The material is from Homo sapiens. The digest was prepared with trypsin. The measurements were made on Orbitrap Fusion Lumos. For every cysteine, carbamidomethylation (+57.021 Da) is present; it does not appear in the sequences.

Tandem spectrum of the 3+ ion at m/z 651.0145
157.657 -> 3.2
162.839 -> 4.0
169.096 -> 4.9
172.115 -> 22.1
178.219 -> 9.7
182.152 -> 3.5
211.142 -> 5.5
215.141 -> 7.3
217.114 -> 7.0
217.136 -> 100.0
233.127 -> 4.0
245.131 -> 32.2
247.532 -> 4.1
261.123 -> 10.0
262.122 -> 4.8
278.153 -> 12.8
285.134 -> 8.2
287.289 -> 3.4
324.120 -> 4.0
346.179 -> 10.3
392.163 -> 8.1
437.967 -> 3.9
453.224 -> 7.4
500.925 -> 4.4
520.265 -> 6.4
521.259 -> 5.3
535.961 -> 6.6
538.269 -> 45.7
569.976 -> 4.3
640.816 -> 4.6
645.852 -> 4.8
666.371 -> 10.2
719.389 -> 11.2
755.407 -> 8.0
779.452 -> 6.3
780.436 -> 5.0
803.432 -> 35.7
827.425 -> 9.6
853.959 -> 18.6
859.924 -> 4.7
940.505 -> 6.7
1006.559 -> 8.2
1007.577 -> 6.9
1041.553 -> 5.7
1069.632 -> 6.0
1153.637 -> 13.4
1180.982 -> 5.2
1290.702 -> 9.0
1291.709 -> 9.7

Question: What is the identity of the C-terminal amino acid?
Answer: It is lysine (K).

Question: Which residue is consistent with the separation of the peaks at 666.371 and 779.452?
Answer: Gap of 113.081 observed, consistent with residue mass 113.084 for leucine or isoleucine (L/I).

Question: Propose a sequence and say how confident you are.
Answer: MLTPAFHFNILKPYMK
Confidence in the match: confident

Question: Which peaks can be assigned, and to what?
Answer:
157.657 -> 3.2 unknown
162.839 -> 4.0 unknown
169.096 -> 4.9 internal PA
172.115 -> 22.1 unknown
178.219 -> 9.7 unknown
182.152 -> 3.5 unknown
211.142 -> 5.5 unknown
215.141 -> 7.3 internal LT
217.114 -> 7.0 unknown
217.136 -> 100.0 a2
233.127 -> 4.0 unknown
245.131 -> 32.2 b2
247.532 -> 4.1 unknown
261.123 -> 10.0 y2-NH3
262.122 -> 4.8 unknown
278.153 -> 12.8 y2
285.134 -> 8.2 internal FH
287.289 -> 3.4 unknown
324.120 -> 4.0 unknown
346.179 -> 10.3 b3
392.163 -> 8.1 internal PYM
437.967 -> 3.9 unknown
453.224 -> 7.4 internal PAFH
500.925 -> 4.4 unknown
520.265 -> 6.4 unknown
521.259 -> 5.3 b9-H2O^2+
535.961 -> 6.6 y13^3+
538.269 -> 45.7 y4
569.976 -> 4.3 unknown
640.816 -> 4.6 unknown
645.852 -> 4.8 y10^2+
666.371 -> 10.2 y5
719.389 -> 11.2 y11^2+
755.407 -> 8.0 unknown
779.452 -> 6.3 y6
780.436 -> 5.0 unknown
803.432 -> 35.7 y13^2+
827.425 -> 9.6 unknown
853.959 -> 18.6 y14^2+
859.924 -> 4.7 unknown
940.505 -> 6.7 unknown
1006.559 -> 8.2 unknown
1007.577 -> 6.9 unknown
1041.553 -> 5.7 unknown
1069.632 -> 6.0 unknown
1153.637 -> 13.4 y9
1180.982 -> 5.2 unknown
1290.702 -> 9.0 y10
1291.709 -> 9.7 y10 iso1